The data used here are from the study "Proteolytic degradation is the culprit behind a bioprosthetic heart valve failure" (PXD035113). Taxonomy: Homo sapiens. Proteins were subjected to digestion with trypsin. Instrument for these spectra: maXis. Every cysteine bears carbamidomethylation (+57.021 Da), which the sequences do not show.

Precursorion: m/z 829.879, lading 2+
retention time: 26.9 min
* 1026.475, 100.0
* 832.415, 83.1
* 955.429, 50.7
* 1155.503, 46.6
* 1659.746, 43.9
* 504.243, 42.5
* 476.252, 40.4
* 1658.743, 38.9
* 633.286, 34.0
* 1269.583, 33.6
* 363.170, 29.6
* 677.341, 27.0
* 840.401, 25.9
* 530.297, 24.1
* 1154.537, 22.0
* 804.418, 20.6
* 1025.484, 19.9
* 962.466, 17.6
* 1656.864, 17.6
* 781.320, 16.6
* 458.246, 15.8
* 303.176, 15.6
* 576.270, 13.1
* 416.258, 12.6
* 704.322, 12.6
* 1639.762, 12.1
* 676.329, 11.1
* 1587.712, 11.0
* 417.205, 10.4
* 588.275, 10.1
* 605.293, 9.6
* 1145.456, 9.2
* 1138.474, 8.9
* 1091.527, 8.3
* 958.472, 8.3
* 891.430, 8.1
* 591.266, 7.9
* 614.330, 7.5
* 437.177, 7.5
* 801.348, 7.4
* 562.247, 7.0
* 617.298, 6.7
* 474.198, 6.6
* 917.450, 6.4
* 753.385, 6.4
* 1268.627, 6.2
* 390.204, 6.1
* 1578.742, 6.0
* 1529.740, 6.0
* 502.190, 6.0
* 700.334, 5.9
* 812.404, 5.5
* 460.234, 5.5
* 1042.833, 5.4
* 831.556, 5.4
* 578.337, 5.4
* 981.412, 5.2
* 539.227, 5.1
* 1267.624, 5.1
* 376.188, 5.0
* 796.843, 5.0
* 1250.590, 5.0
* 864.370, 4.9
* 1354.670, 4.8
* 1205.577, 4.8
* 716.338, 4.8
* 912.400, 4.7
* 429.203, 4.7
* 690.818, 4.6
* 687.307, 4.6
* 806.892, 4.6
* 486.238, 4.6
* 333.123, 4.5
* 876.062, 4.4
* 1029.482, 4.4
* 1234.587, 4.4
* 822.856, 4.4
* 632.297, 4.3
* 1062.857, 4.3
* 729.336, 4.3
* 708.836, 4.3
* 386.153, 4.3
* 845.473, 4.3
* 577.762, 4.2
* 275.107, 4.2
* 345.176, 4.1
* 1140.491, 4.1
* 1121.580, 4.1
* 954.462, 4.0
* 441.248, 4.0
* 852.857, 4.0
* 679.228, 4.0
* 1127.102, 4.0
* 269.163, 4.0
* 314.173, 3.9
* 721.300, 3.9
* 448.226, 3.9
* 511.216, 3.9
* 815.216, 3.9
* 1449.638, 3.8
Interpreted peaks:
  1026.475 y8
  955.429 y7
  1155.503 y9
  1659.746 p+i
  504.243 b5
  476.252 a5
  1658.743 p
  633.286 b6
  677.341 y5
  840.401 y6
  530.297 y4
  962.466 y8-CH4SO
  303.176 y2
  416.258 y3
  704.322 b7
  676.329 a7
  1587.712 y13
  605.293 a6
  1138.474 y9-NH3
  891.430 y7-CH4SO
  801.348 b8-H2O
  390.204 int(FLE)
  376.188 int(DFL)
  1250.590 y10-H2O
  486.238 b5-H2O
Peptide matches:
  AGDFLEAN(+0.98)YM(+15.99)NLQR, 99%
PTMs: deamidation on N8 and oxidation on M10
Bond coverage: 9 of 13
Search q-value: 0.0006
Neutral mass: 1657.743 Da